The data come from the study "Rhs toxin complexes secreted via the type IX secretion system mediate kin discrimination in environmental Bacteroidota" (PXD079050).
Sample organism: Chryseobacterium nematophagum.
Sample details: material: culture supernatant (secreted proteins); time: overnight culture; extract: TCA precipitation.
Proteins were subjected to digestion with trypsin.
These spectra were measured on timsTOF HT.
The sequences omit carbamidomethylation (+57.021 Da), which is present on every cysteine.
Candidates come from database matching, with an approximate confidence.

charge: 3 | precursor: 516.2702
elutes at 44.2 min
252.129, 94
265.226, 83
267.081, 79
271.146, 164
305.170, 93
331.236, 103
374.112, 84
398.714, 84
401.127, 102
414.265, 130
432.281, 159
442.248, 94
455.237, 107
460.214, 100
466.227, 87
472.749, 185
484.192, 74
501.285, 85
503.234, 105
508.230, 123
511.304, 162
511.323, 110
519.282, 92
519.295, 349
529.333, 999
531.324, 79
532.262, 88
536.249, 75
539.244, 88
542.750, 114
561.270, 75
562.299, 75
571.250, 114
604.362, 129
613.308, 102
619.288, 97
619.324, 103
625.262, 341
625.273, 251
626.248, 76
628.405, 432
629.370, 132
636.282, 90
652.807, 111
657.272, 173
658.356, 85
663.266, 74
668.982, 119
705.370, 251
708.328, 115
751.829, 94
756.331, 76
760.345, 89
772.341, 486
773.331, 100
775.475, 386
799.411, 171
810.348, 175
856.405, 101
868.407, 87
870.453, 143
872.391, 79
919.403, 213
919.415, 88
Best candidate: M[Oxidation]KDYAFFVPTALK
Reliability: secure
Formula: C74H111N15O19S | Precursor error: -0.9 ppm | Intensity explained: 37% | Bonds covered: 6 of 12 | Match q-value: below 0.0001
Peak annotations:
331.236,y3
414.265,y4-H2O
432.281,y4
460.214,b7++
511.323,y5-H2O
529.333,y5
561.270,b5-CH4SO
625.262,b5
628.405,y6
772.341,b6
775.475,y7
919.403,b7